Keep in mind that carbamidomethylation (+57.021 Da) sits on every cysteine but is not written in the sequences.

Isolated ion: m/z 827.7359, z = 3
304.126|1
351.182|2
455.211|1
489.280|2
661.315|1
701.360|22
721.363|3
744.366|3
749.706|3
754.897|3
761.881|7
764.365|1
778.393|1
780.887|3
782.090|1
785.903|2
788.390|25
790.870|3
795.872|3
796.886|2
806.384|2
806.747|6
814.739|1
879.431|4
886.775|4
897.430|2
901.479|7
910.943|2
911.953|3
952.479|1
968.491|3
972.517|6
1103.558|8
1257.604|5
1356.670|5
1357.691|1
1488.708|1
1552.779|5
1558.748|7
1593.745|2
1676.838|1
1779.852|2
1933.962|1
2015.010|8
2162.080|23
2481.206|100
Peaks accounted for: {"precursor": 2481.206, "y7": 788.390, "y6": 701.360, "y10": 1103.558, "y8": 901.479, "y9": 972.517, "b9-H2O": 968.491, "y21+++": 749.706, "y4": 489.280, "y6++": 351.182, "y15++": 796.886, "y17++": 910.943, "b3-H2O": 304.126, "y18": 1933.962, "int(PELD)": 455.211, "b6": 661.315}
What it could be: {"FSSPELDLPVDGVMALSPDLNSR with a sodium ion in place of a proton (+21.982 Da); the site is not settled": "about even, 40%"}

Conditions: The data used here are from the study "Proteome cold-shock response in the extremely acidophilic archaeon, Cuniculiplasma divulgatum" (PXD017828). This sample is of Cuniculiplasma divulgatum origin. Sample details: strain: S5 (JCM 30642T); material: cells; medium: modified DSMZ medium 88. Enzymatic digestion was performed using trypsin.